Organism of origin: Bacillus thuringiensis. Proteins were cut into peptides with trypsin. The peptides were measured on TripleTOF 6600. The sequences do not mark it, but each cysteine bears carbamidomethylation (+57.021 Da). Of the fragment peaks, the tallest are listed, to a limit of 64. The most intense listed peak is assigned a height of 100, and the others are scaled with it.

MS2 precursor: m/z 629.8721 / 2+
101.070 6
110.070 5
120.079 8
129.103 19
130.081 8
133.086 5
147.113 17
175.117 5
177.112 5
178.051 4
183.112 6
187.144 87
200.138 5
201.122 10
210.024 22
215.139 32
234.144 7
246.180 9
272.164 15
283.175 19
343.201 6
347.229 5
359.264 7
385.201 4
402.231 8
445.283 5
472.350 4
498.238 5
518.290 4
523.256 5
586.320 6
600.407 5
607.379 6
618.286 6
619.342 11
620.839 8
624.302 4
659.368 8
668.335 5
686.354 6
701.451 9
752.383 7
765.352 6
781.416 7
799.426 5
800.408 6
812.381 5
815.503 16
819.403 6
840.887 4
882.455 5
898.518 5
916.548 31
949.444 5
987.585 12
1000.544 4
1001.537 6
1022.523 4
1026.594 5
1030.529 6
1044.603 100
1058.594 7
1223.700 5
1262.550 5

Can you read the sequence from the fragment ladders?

The precursor sits at m/z 629.8721 with charge 2+, so the neutral mass is 1257.730 Da.

From a start of water plus a proton (19.018), the y ions read from the C-terminal end:
y1 147.113: +128.095 = K
y2 246.180: +99.067 = V
y3 359.264: +113.084 = L/I
y4 472.350: +113.086 = L/I
y5 600.407: +128.057 = Q
y6 701.451: +101.044 = T
y7 815.503: +114.052 = N
y8 916.548: +101.045 = T
y9 987.585: +71.037 = A
y10 1044.603: +57.018 = G
Last y -> MH+ (whole peptide): 214.13 = perhaps L/I + T (order unknown)

b series, read from the N-terminus, starting from a proton (1.007):
b2 215.139: +214.132 = perhaps L/I + T (order unknown)
b3 272.164: +57.025 = G
b4 343.201: +71.037 = A

Reading, N- to C-terminus: (214.132 Da)GATNTQLLVK (unresolved stretches are given as masses). Mass does not tell L from I, so L stands for either.

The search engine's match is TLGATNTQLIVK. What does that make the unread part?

214.132: TL, 214.132 by calculation
Its calculated mass is 1257.729 Da, and the precursor gives 1257.730.

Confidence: confident
Assigned peaks:
147.113,y1
246.180,y2
359.264,y3
472.350,y4
600.407,y5
701.451,y6
815.503,y7
916.548,y8
987.585,y9
1044.603,y10
215.139,b2
272.164,b3
343.201,b4
129.103,y1-H2O
1026.594,y10-H2O
882.455,b9-H2O
187.144,a2
101.070,Imm-Q